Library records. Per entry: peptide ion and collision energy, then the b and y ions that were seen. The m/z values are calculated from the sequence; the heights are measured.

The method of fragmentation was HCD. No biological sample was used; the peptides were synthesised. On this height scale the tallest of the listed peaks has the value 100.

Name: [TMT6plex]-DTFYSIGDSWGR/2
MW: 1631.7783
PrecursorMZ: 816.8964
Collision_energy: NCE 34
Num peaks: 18
175.119 20 y1
232.140 4 y2
345.197 36 b1
446.245 16 b2
505.252 100 y4
593.313 24 b3
677.300 8 y6
756.377 20 b4
790.384 8 y7
843.409 28 b5
877.416 16 y8
956.493 12 b6
1040.480 16 y9
1128.541 40 b8
1187.548 12 y10
1215.573 12 b9
1288.596 28 y11
1458.674 4 b11

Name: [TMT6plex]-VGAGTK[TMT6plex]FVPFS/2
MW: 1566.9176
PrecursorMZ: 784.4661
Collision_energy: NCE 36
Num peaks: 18
253.118 6 y2
329.239 18 b1
350.171 18 y3
386.260 7 b2
449.239 2 y4
457.297 6 b3
486.816 25 b6++
514.319 3 b4
560.350 94 b7++
609.884 100 b8++
615.366 3 b5
658.411 2 b9++
731.945 8 b10++
972.624 3 b6
1111.635 1 y8
1119.693 6 b7
1218.761 5 b8
1239.693 4 y10

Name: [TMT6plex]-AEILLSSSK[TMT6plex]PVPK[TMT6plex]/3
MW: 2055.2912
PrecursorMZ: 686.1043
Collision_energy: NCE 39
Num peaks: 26
301.207 12 b1
376.276 12 y1
430.250 28 b2
473.328 100 y2
513.857 7 y5++
543.334 22 b3
557.373 5 y6++
572.397 4 y3
600.889 6 y7++
644.405 10 y8++
656.418 25 b4
669.450 36 y4
694.432 37 b9++
700.948 9 y9++
742.958 4 b10++
757.490 9 y10++
769.502 14 b5
792.492 17 b11++
814.032 5 y11++
856.534 6 b6
878.553 4 y12++
943.566 3 b7
1030.598 3 b8
1200.772 2 y7
1287.804 3 y8
1400.888 2 y9

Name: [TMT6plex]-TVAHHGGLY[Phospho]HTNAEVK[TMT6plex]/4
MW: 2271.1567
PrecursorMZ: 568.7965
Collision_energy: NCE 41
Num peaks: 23
319.695 5 b4++
331.218 16 b1
376.276 76 y1
388.224 13 b5++
416.735 9 b6++
430.286 40 b2
445.246 17 b7++
461.557 11 b10+++
461.901 6 y9+++
475.344 55 y2
495.240 6 b11+++
501.323 100 b3
501.788 12 b8++
514.290 3 y7++
533.254 8 b12+++
604.387 31 y3
623.303 24 b9++
638.382 65 b4
675.424 28 y4
749.369 5 y11++
775.441 3 b5
789.467 15 y5
890.514 11 y6

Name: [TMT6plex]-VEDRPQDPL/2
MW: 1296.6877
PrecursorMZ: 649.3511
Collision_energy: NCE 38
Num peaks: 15
229.155 14 y2
329.239 5 b1
344.182 2 y3
365.208 5 b4++
458.281 5 b2
477.764 4 b6++
535.277 100 b7++
569.293 2 y5
573.308 11 b3
583.804 1 b8++
725.394 4 y6
729.409 1 b4
840.421 3 y7
969.464 1 y8
1069.548 1 b7

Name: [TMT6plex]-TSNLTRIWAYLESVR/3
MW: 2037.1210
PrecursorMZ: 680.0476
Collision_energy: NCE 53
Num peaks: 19
175.119 100 y1
274.187 12 y2
331.218 26 b1
361.219 30 y3
418.250 29 b2
451.766 18 b6++
490.262 8 y4
508.309 5 b7++
532.293 68 b3
601.348 12 b8++
603.346 7 y5
636.867 9 b9++
645.377 25 b4
746.425 9 b5
766.409 6 y6
837.446 9 y7
839.462 2 b12++
1023.526 6 y8
1136.610 2 y9

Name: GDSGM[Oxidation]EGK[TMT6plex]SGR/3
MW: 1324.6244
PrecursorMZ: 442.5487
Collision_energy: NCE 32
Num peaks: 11
173.056 25 b2
175.119 6 y1
232.140 7 y2
260.088 6 b3
319.172 11 y3
338.719 8 y4++
367.230 75 y5++
431.751 100 y6++
505.269 36 y7++
533.779 48 y8++
577.295 60 y9++

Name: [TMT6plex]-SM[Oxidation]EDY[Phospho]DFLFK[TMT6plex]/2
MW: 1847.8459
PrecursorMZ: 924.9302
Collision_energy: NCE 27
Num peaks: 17
317.202 26 b1
376.276 100 y1
464.238 17 b2
523.344 53 y2
593.280 15 b3
636.428 13 y3
708.307 42 b4
783.497 81 y4
898.524 7 y5
951.337 5 b5
1066.364 37 b6
1141.553 26 y6
1213.432 6 b7
1256.580 7 y7
1326.516 16 b8
1385.623 4 y8
1473.585 16 b9

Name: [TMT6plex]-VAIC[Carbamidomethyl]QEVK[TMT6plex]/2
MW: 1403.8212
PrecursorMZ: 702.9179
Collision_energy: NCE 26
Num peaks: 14
329.239 97 b1
376.276 59 y1
400.276 60 b2
475.344 36 y2
513.360 67 b3
604.387 14 y3
673.390 11 b4
732.445 14 y4
801.449 11 b5
892.476 75 y5
930.492 47 b6
1005.560 36 y6
1029.560 43 b7
1076.597 100 y7

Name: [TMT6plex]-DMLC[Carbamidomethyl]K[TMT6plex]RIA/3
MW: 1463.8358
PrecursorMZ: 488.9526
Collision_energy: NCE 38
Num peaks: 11
203.139 8 y2
345.197 100 b1
358.753 6 y4++
359.240 8 y3
438.768 8 y5++
476.238 83 b2
495.310 13 y6++
553.809 44 b5++
560.830 79 y7++
589.322 46 b3
749.352 6 b4

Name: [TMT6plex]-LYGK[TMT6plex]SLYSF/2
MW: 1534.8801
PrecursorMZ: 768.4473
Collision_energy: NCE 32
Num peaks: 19
166.086 2 y1
253.118 4 y2
343.254 33 b1
416.182 1 y3
460.802 14 b4++
504.318 24 b5++
506.318 16 b2
560.860 72 b6++
563.339 4 b3
597.324 1 y8++
642.392 100 b7++
685.908 62 b8++
920.597 2 b4
973.556 4 y6
1007.629 2 b5
1030.577 18 y7
1120.713 3 b6
1193.640 31 y8
1283.776 2 b7

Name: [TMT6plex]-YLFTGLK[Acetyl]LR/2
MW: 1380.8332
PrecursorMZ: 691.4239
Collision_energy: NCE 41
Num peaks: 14
175.119 90 y1
288.203 18 y2
365.235 54 y6++
393.234 100 b1
506.318 65 b2
628.414 20 y5
653.386 38 b3
729.462 27 y6
754.434 32 b4
811.455 71 b5
876.530 57 y7
924.539 41 b6
989.614 67 y8
1094.645 13 b7

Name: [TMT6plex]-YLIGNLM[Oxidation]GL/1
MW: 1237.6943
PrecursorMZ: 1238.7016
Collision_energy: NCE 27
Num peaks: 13
336.159 4 y3
393.234 26 b1
449.243 2 y4
506.318 53 b2
619.402 100 b3
620.307 3 y6
676.423 25 b4
733.391 9 y7
790.466 50 b5
846.475 13 y8
903.550 69 b6
1050.586 33 b7
1107.607 11 b8

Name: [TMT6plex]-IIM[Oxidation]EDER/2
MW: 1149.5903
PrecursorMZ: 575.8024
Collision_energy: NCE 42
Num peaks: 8
175.119 31 y1
304.162 100 y2
343.254 26 b1
419.188 4 y3
456.338 14 b2
548.231 2 y4
603.374 1 b3
847.443 2 b5